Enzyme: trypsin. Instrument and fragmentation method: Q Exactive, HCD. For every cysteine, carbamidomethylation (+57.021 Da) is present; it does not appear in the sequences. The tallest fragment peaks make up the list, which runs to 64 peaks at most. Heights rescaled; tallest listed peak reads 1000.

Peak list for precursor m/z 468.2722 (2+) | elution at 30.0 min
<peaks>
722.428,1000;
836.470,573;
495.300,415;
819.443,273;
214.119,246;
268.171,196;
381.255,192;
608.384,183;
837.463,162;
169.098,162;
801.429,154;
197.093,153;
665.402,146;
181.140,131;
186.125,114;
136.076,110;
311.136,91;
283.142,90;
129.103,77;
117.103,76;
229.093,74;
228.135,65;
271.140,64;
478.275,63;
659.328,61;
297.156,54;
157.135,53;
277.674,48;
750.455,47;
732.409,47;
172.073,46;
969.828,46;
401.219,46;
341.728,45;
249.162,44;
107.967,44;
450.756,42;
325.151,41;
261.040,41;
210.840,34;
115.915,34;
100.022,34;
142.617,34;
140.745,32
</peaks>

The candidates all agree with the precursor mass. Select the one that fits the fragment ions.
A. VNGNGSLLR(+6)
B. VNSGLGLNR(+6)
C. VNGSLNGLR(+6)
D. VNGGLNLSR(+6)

It is D, VNGGLNLSR(+6). Count of matched b and y ions: 6 for A, 4 for B, 6 for C and 10 for D.

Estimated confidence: 0.99
Interpreted peaks:
int(NG): 172.073
y1: 181.140
a2: 186.125
b2-NH3: 197.093
b2: 214.119
int(LN): 228.135
int(NGG): 229.093
y2: 268.171
b3: 271.140
b4-NH3: 311.136
y3: 381.255
y4-NH3: 478.275
y4: 495.300
y5: 608.384
y6: 665.402
y7: 722.428
y8-NH3: 819.443
y8: 836.470